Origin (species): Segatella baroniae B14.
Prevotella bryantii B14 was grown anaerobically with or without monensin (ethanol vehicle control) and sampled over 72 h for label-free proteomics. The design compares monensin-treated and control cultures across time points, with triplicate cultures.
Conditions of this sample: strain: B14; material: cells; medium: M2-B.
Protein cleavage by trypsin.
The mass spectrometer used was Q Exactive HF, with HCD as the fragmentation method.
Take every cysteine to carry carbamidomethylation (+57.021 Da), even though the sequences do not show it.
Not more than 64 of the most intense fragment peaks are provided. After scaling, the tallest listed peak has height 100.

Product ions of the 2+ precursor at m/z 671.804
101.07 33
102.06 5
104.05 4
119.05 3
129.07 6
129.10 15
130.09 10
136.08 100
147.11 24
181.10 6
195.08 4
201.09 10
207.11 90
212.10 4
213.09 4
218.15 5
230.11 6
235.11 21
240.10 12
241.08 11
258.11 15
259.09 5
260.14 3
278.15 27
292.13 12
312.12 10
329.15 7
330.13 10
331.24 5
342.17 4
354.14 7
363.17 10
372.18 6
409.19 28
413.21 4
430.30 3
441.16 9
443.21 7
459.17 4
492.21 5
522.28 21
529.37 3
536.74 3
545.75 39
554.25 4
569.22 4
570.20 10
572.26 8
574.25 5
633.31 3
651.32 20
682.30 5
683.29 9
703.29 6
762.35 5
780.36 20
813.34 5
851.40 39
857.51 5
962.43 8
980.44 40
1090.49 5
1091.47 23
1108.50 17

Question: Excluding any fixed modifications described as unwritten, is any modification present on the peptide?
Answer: No.

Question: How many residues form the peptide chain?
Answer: Its length is 11 residues.

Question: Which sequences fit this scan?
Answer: AYQEAEELMMK
Match confidence: 0.99
Other candidates: none found

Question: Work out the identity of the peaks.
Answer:
immonium Q: 101.07
immonium E: 102.06
immonium M: 104.05
y1-H2O: 129.10
y1-NH3: 130.09
immonium Y: 136.08
y1: 147.11
int(EA): 201.09
a2: 207.11
int(QE-CO): 230.11
b2: 235.11
int(QE-H2O): 240.10
int(EE-H2O): 241.08
int(QE): 258.11
int(EE): 259.09
y2-H2O: 260.14
y2: 278.15
int(YQ): 292.13
int(EAE-H2O): 312.12
int(QEA): 329.15
int(EAE): 330.13
b3: 363.17
y3: 409.19
int(AEEL): 443.21
int(EAEE): 459.17
b4: 492.21
y4: 522.28
y9-H2O²⁺: 545.75
y5-H2O: 633.31
y5: 651.32
y6-H2O: 762.35
y6: 780.36
y7: 851.40
y8-H2O: 962.43
y8: 980.44
y9-H2O: 1090.49
y9-NH3: 1091.47
y9: 1108.50

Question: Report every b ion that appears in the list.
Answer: b2, b3 and b4.

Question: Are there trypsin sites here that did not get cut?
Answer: None present.

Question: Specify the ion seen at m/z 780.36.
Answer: The ion observed at m/z 780.36 is y6. It represents the last 6 residues (EELMMK), charge 1+.